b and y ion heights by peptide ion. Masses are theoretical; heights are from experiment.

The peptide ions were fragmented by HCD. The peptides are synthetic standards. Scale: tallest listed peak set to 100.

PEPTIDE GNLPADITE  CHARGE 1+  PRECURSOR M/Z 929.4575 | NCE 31
172.072 26 b2
249.108 14 y2
285.156 39 b3
382.208 10 b4
453.246 10 b5
568.273 27 b6
645.309 100 y6
681.357 41 b7
758.393 14 y7
782.404 12 b8

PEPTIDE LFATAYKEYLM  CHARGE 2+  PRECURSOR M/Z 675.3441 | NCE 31
150.058 58 y1
261.160 100 b2
263.142 28 y2
332.197 24 b3
433.245 6 b4
462.745 2 b8²⁺
504.282 5 b5
544.277 2 b9²⁺
667.345 6 b6
683.343 20 y5
795.440 3 b7
846.407 25 y6
917.444 19 y7
924.483 19 b8
1018.491 21 y8
1087.546 33 b9
1089.529 37 y9
1200.630 7 b10
1236.597 6 y10

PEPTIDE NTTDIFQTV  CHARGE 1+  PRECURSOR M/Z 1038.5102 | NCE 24
216.098 11 b2
347.193 18 y3
432.173 64 b4
494.261 47 y4
545.257 100 b5
607.345 9 y5
692.325 82 b6
722.372 7 y6
820.384 89 b7
823.420 10 y7
921.431 81 b8
924.467 3 y8

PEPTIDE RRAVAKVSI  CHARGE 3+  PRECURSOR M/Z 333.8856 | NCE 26
132.102 27 y1
219.134 33 y2
242.161 4 b4²⁺
277.680 3 b5²⁺
341.727 100 b6²⁺
391.261 44 b7²⁺
434.777 37 b8²⁺
554.352 5 b5
682.447 10 b6

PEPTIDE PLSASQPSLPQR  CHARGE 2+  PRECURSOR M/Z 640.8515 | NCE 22
175.119 5 y1
211.144 19 b2
298.176 10 b3
369.213 9 b4
400.230 29 y3
456.245 9 b5
535.783 7 y10²⁺
584.304 39 b6
592.325 3 y11²⁺
600.346 3 y5
681.357 2 b7
697.399 100 y6
825.458 15 y7
881.473 14 b9
912.490 21 y8
983.527 10 y9
1070.559 44 y10
1106.584 1 b11
1183.643 3 y11

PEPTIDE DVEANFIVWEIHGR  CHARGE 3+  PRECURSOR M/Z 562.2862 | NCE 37
175.119 8 y1
185.103 1 y3²⁺
215.103 34 b2
232.140 15 y2
344.145 8 b3
369.199 24 y3
399.206 7 y6²⁺
448.741 5 y7²⁺
482.283 35 y4
611.326 42 y5
676.294 2 b6
797.405 95 y6
896.474 100 y7
1009.558 35 y8
1156.626 12 y9
1270.669 1 y10

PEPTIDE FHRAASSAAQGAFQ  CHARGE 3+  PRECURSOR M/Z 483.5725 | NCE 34
147.076 100 y1
285.135 8 b2
292.159 1 b5²⁺
294.145 32 y2
335.675 2 b6²⁺
379.191 9 b7²⁺
414.709 34 b8²⁺
441.236 6 b3
450.228 33 b9²⁺
512.273 2 b4
514.257 30 b10²⁺
542.768 63 b11²⁺
578.286 10 b12²⁺
583.310 4 b5
670.342 3 b6
757.374 4 b7
828.411 14 b8
899.448 23 b9
1027.507 2 b10
1084.528 4 b11
1155.565 7 b12

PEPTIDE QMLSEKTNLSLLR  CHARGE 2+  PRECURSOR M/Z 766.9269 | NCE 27
175.119 18 y1
260.106 35 b2
288.203 6 y2
373.190 29 b3
401.287 6 y3
472.798 12 y8²⁺
488.319 18 y4
580.835 24 y10²⁺
601.403 6 y5
637.377 65 y11²⁺
702.898 35 y12²⁺
715.446 29 y6
816.494 88 y7
944.589 59 y8
1073.631 35 y9
1160.663 100 y10
1273.747 65 y11

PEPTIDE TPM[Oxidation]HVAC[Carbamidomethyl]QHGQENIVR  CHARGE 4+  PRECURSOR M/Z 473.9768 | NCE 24
175.119 6 y1
199.108 3 b2
274.187 20 y2
291.639 4 b5²⁺
327.157 2 b6²⁺
379.711 2 y6²⁺
387.271 10 y3
408.222 1 y7²⁺
421.850 7 b11³⁺
437.879 2 y11³⁺
464.864 8 b12³⁺
470.902 6 y12³⁺
476.752 2 y8²⁺
483.202 11 b4
501.314 9 y4
502.879 4 b13³⁺
516.588 4 y13³⁺
539.732 2 b9²⁺
565.600 25 y14³⁺
568.242 2 b10²⁺
582.270 2 b5
597.951 100 y15³⁺
620.796 17 y10²⁺
630.357 5 y5
632.271 5 b11²⁺
656.315 25 y11²⁺
696.793 5 b12²⁺
705.849 7 y12²⁺
753.814 15 b13²⁺
758.416 2 y6
774.378 8 y13²⁺
815.437 6 y7
941.397 1 b8

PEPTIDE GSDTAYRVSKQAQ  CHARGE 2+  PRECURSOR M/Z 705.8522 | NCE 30
147.076 53 y1
218.114 49 y2
361.135 26 b4
561.299 26 y5
576.312 47 y10²⁺
597.299 87 b11²⁺
632.818 99 b12²⁺
633.826 25 y11²⁺
677.341 51 y12²⁺
751.337 28 b7
850.405 25 b8
937.437 46 b9
1050.569 20 y9
1065.532 100 b10
1193.591 36 b11

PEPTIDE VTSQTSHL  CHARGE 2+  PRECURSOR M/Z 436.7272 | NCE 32
132.102 8 y1
201.123 33 b2
269.161 70 y2
356.193 34 y3
457.241 44 y4
585.299 12 y5
672.331 100 y6
773.379 56 y7